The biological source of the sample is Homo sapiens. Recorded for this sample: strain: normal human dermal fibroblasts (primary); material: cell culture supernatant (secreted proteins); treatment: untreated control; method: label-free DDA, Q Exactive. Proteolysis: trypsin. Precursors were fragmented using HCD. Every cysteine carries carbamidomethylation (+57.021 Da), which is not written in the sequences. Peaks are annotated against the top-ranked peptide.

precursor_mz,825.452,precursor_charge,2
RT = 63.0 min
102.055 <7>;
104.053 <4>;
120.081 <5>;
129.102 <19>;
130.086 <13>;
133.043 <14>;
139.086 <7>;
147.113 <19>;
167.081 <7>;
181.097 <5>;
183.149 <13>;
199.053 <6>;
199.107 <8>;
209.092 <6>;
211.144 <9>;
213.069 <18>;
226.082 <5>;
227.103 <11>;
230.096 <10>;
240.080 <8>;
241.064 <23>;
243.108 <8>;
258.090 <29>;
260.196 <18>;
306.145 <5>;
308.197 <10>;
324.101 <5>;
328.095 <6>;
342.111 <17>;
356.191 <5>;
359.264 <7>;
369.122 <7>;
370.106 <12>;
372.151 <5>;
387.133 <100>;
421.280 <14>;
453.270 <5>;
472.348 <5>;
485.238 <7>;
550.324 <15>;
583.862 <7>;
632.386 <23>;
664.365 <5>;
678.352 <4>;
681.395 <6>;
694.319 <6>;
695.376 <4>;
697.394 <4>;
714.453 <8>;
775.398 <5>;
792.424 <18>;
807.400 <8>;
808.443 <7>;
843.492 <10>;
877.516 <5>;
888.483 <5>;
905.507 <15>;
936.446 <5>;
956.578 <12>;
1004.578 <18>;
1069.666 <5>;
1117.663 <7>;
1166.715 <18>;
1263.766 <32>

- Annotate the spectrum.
  y1 +K at 147.113, y2 +L at 260.196, y3 +V at 359.264, y4 +L at 472.348, y6 +NQ at 714.453, y7 +E at 843.492, y8 +L at 956.578, y9 +L at 1069.666, y10 +P at 1166.715, y10^2 at 583.862, y11 +P at 1263.766, y11^2 at 632.386, b2 +CP at 258.090, b3 +E at 387.133, b6 +PPL at 694.319, b7 +L at 807.400, b8 +E at 936.446, y1-H2O at 129.102, y1-NH3 at 130.086, b2-H2O at 240.080, b3-H2O at 369.122, a1 at 133.043, a2 at 230.096, int. PL-CO at 183.149, int. PE-CO at 199.107, int. PE-H2O at 209.092, int. PL at 211.144, int. PE at 227.103, int. NQ at 243.108, int. PPL at 308.197, int. NQL at 356.191, int. ENQ at 372.151, int. PPLL at 421.280, int. PLLE at 453.270, int. LENQ at 485.238, int. PPLLE at 550.324, int. PPLLEN at 664.365, int. PLLENQ at 695.376, imm E at 102.055

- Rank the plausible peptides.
  CPEPPLLENQLVLK [0.99]

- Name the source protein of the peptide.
  Sushi, von Willebrand factor type A, EGF and pentraxin domain-containing protein 1 (SVEP1, Q4LDE5), residues 2323 to 2336.

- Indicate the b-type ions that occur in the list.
  b2, b3, b6, b7 and b8.

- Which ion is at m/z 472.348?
  The peak at m/z 472.348 is assigned to y4, which represents the last 4 residues (LVLK), charge 1+.

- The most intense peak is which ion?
  The peak at m/z 387.133 is assigned to b3, which represents the first 3 residues (CPE), charge 1+.